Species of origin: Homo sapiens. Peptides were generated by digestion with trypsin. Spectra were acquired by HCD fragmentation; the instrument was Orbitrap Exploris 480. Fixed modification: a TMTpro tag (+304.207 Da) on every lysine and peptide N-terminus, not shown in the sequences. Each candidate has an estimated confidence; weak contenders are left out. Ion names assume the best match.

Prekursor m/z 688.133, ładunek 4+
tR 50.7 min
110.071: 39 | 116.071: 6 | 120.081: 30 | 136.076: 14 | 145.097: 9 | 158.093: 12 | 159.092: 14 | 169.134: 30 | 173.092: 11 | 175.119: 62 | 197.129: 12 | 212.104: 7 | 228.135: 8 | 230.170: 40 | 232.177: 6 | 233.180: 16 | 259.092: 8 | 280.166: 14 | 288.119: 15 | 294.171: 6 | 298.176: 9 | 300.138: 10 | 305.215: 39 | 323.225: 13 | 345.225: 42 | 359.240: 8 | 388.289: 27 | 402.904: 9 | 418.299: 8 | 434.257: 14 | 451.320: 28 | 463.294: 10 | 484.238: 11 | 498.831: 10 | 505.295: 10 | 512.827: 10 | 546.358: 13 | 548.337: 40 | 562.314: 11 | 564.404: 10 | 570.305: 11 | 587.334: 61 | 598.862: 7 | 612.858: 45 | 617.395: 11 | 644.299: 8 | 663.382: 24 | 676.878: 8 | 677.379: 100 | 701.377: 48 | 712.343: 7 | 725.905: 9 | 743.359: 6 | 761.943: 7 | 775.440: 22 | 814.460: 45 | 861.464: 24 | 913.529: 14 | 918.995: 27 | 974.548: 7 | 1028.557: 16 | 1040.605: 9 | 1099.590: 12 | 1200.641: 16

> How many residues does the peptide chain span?
It has 20 residues.

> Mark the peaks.
175.119 (y1 +R) | 359.240 (y3 +AL) | 587.334 (y5 +PM) | 294.171 (y5 2+) | 701.377 (y6 +N) | 814.460 (y7 +I) | 913.529 (y8 +V) | 1028.557 (y9 +D) | 1099.590 (y10 +A) | 1200.641 (y11 +T) | 434.257 (b1 +E) | 505.295 (b2 +A) | 562.314 (b3 +G) | 548.337 (b5 2+ +TK) | 612.858 (b6 2+ +E) | 677.379 (b7 2+ +E) | 725.905 (b8 2+ +P) | 775.440 (b9 2+ +V) | 918.995 (b12 2+ +TAD) | 158.093 (y1-NH3) | 570.305 (y5-NH3) | 145.097 (int(TA-CO)) | 169.134 (int(PV-CO)) | 173.092 (int(TA)) | 197.129 (int(PV)) | 212.104 (int(NP)) | 228.135 (int(IN)) | 259.092 (int(EE)) | 280.166 (int(PVT-H2O)) | 288.119 (int(TAD)) | 298.176 (int(PVT)) | 300.138 (int(PMA)) | 484.238 (int(PVTAD)) | 305.215 (tag ion)

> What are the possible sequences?
1. EAGTKEEPVTADVINPMALR (99%)

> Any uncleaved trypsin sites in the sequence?
The missed-cleavage count is 1, with no cut after K5.

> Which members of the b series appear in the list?
b1, b2, b3, b5, b6, b7, b8, b9 and b12.

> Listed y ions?
y1, y3, y5, y6, y7, y8, y9, y10 and y11.

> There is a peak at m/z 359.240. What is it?
m/z 359.240 represents y3, namely the last 3 residues (ALR), charge 1+.